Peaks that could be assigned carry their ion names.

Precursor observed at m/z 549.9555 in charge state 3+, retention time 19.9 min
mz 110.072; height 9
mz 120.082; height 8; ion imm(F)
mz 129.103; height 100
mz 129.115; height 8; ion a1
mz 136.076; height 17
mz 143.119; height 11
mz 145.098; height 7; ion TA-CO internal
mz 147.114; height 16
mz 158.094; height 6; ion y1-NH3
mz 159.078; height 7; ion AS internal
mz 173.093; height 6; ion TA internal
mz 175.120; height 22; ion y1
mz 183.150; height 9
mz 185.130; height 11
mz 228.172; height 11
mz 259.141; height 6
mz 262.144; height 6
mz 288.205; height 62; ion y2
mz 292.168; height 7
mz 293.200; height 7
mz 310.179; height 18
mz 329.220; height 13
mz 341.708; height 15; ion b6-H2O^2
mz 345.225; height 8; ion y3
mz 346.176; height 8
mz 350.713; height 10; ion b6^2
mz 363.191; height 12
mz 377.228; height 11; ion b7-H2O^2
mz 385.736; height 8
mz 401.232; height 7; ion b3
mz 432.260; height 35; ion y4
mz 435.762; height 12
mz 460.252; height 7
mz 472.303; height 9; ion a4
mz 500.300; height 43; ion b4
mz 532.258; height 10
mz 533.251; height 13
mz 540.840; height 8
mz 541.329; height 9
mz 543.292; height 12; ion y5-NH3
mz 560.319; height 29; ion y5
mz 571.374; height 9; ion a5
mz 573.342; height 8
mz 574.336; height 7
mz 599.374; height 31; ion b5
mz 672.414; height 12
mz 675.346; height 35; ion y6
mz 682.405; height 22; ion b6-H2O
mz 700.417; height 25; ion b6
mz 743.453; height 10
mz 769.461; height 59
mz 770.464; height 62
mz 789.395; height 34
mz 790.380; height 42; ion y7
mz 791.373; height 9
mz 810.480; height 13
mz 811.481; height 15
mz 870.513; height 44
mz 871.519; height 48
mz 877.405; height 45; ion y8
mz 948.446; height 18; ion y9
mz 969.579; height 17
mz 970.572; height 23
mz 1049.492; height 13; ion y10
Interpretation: RPFVVTASDDQSGIR
Match probability: 0.99
Formula: C70H114N22O24 | Theoretical neutral mass: 1646.8376 Da | Mass error: +4.3 ppm | Backbone bonds with an ion: 12 of 14
Further peaks fit a co-eluting peptide: KVTPVLGDIR, 2+, precursor 549.34. Ions: 228.172 [b2] | 329.220 [b3] | 460.252 [y4] | 573.342 [y5] | 769.461 [y7] | 810.480 [b8] | 870.513 [y8] | 969.579 [y9]

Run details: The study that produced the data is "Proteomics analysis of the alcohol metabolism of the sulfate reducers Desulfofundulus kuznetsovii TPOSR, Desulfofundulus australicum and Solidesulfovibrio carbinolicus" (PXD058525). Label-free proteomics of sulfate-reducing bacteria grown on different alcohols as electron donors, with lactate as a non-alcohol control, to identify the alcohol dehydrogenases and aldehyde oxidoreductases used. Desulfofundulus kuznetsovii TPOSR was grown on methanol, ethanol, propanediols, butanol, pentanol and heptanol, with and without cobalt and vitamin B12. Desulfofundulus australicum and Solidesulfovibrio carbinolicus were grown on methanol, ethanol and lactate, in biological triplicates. Sample details: material: cells; genotype: wild type; treatment: electron donor: methanol; dose: 20 mM; medium: sulfate basal medium with cobalt and vitamin B12; time: mid-exponential phase. Cleavage enzyme: trypsin. Mass spectrometer Orbitrap Exploris 480, fragmentation HCD.